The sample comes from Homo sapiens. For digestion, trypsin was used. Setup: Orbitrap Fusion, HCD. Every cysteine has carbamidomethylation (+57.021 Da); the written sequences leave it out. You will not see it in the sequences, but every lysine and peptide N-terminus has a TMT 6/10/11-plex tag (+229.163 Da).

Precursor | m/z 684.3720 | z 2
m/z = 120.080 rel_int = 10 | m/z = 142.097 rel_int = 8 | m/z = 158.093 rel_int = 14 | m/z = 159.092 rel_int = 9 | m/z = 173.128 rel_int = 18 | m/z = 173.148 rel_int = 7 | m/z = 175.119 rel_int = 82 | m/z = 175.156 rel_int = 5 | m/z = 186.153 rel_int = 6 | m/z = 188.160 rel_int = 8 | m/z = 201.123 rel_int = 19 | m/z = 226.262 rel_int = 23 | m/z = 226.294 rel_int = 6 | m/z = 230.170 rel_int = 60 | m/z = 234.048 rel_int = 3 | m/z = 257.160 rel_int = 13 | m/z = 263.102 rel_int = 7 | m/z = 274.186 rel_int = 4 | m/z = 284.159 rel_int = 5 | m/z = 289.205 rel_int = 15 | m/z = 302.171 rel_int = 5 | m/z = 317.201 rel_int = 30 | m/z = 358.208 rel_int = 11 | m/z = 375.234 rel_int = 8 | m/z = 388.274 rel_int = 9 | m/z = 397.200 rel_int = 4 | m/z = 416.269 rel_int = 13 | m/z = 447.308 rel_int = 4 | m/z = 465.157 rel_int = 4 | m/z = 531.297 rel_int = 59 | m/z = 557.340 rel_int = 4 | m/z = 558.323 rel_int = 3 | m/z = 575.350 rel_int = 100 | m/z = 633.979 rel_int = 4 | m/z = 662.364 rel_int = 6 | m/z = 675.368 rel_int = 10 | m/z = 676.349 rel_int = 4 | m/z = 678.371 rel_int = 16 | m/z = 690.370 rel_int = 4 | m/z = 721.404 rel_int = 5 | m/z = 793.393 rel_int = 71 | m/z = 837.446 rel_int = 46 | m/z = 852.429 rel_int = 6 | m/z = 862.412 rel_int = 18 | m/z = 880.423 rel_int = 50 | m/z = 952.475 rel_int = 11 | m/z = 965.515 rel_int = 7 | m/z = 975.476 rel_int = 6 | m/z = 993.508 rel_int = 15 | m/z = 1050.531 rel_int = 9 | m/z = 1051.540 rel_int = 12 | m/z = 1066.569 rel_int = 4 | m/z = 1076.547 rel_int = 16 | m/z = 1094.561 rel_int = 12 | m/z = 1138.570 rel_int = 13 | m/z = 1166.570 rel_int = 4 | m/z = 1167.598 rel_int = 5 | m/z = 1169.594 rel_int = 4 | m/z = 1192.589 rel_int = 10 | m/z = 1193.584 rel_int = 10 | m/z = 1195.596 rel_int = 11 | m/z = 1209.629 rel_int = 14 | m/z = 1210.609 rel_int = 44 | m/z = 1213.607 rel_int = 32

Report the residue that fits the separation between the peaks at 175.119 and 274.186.
The residue mass of valine (V) is 99.068, which matches the gap of 99.067.

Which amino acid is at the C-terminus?
R, arginine.

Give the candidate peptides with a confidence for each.
SVDFDSLTVR (confidence 99%)

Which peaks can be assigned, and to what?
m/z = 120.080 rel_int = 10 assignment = immonium F | m/z = 142.097 rel_int = 8 assignment = ? | m/z = 158.093 rel_int = 14 assignment = y(1)-NH3 | m/z = 159.092 rel_int = 9 assignment = ? | m/z = 173.128 rel_int = 18 assignment = int(SL-CO) | m/z = 173.148 rel_int = 7 assignment = ? | m/z = 175.119 rel_int = 82 assignment = y(1) | m/z = 175.156 rel_int = 5 assignment = ? | m/z = 186.153 rel_int = 6 assignment = ? | m/z = 188.160 rel_int = 8 assignment = ? | m/z = 201.123 rel_int = 19 assignment = int(SL) | m/z = 226.262 rel_int = 23 assignment = ? | m/z = 226.294 rel_int = 6 assignment = ? | m/z = 230.170 rel_int = 60 assignment = whole tag | m/z = 234.048 rel_int = 3 assignment = ? | m/z = 257.160 rel_int = 13 assignment = y(2)-NH3 | m/z = 263.102 rel_int = 7 assignment = int(DF) | m/z = 274.186 rel_int = 4 assignment = y(2) | m/z = 284.159 rel_int = 5 assignment = int(SLT-H2O) | m/z = 289.205 rel_int = 15 assignment = a(1) | m/z = 302.171 rel_int = 5 assignment = int(SLT) | m/z = 317.201 rel_int = 30 assignment = b(1) | m/z = 358.208 rel_int = 11 assignment = y(3)-NH3 | m/z = 375.234 rel_int = 8 assignment = y(3) | m/z = 388.274 rel_int = 9 assignment = a(2) | m/z = 397.200 rel_int = 4 assignment = ? | m/z = 416.269 rel_int = 13 assignment = b(2) | m/z = 447.308 rel_int = 4 assignment = ? | m/z = 465.157 rel_int = 4 assignment = ? | m/z = 531.297 rel_int = 59 assignment = b(3) | m/z = 557.340 rel_int = 4 assignment = y(5)-H2O | m/z = 558.323 rel_int = 3 assignment = y(5)-NH3 | m/z = 575.350 rel_int = 100 assignment = y(5) | m/z = 633.979 rel_int = 4 assignment = ? | m/z = 662.364 rel_int = 6 assignment = ? | m/z = 675.368 rel_int = 10 assignment = prec-H2O++ | m/z = 676.349 rel_int = 4 assignment = ? | m/z = 678.371 rel_int = 16 assignment = b(4) | m/z = 690.370 rel_int = 4 assignment = ? | m/z = 721.404 rel_int = 5 assignment = ? | m/z = 793.393 rel_int = 71 assignment = b(5) | m/z = 837.446 rel_int = 46 assignment = y(7) | m/z = 852.429 rel_int = 6 assignment = a(6) | m/z = 862.412 rel_int = 18 assignment = b(6)-H2O | m/z = 880.423 rel_int = 50 assignment = b(6) | m/z = 952.475 rel_int = 11 assignment = y(8) | m/z = 965.515 rel_int = 7 assignment = a(7) | m/z = 975.476 rel_int = 6 assignment = ? | m/z = 993.508 rel_int = 15 assignment = b(7) | m/z = 1050.531 rel_int = 9 assignment = ? | m/z = 1051.540 rel_int = 12 assignment = y(9) | m/z = 1066.569 rel_int = 4 assignment = ? | m/z = 1076.547 rel_int = 16 assignment = b(8)-H2O | m/z = 1094.561 rel_int = 12 assignment = b(8) | m/z = 1138.570 rel_int = 13 assignment = ? | m/z = 1166.570 rel_int = 4 assignment = ? | m/z = 1167.598 rel_int = 5 assignment = ? | m/z = 1169.594 rel_int = 4 assignment = ? | m/z = 1192.589 rel_int = 10 assignment = ? | m/z = 1193.584 rel_int = 10 assignment = ? | m/z = 1195.596 rel_int = 11 assignment = ? | m/z = 1209.629 rel_int = 14 assignment = ? | m/z = 1210.609 rel_int = 44 assignment = ? | m/z = 1213.607 rel_int = 32 assignment = ?

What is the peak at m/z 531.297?
m/z 531.297, ion b(3), the first 3 residues (SVD), charge 1+.

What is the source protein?
CD2-associated protein (CD2AP, Q9Y5K6), residues 458 to 467.

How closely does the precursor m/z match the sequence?
Computed m/z 684.3720, giving -0.1 ppm error.

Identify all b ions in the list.
b1, b2, b3, b4, b5, b6, b7 and b8.